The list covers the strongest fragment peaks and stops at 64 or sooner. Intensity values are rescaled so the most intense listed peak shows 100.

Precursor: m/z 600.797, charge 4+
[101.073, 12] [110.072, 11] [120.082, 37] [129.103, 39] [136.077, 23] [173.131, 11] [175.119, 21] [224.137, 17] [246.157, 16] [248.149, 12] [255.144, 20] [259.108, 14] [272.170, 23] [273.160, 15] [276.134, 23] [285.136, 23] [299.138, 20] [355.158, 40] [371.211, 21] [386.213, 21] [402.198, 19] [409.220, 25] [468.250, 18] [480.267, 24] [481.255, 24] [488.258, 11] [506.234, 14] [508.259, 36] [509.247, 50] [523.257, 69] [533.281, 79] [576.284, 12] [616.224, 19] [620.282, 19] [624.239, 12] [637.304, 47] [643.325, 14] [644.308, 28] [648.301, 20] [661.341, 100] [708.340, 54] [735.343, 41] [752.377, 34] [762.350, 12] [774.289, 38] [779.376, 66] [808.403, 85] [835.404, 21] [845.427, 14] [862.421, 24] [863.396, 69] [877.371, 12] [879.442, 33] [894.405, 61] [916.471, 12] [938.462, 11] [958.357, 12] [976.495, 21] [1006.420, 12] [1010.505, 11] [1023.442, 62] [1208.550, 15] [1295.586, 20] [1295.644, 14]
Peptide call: (pyro)-QLYHPEQLISGKEDAANNYAR [99%]
Modifications: cyclisation to pyroglutamate on the N-terminus
Molecular formula: C105H158N30O35
Theoretical neutral mass: 2399.1506 Da
Share of listed intensity explained: 38%
Neutral mass: 2399.159 Da
Residues whose order the peaks leave open: Q1-H4, P5-I9
Fragment matches: y1 +R at 175.119, y2 +A at 246.157, y3 +Y at 409.220, y4 +N at 523.257, y5 +N at 637.304, y6 +A at 708.340, y7 +A at 779.376, y8 +D at 894.405, y9 +E at 1023.442, y10++ +K at 576.284, y11 +G at 1208.550, y12 +S at 1295.586, y12++ at 648.301, y17++ at 938.462, y4-NH3 at 506.234, y5-NH3 at 620.282, y7-NH3 at 762.350, y8-NH3 at 877.371, y9-NH3 at 1006.420, y14-H2O++ at 752.377, int(PEQ) at 355.158, int(SGKE) at 402.198, H immonium at 110.072, Y immonium at 136.077

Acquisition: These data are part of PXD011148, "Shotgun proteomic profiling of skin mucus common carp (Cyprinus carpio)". The sample under study is from Cyprinus carpio. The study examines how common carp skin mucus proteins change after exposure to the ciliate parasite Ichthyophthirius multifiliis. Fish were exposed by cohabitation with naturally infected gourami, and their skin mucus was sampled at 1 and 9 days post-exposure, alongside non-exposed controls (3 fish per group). Protein cleavage by trypsin. Run on TripleTOF 5600.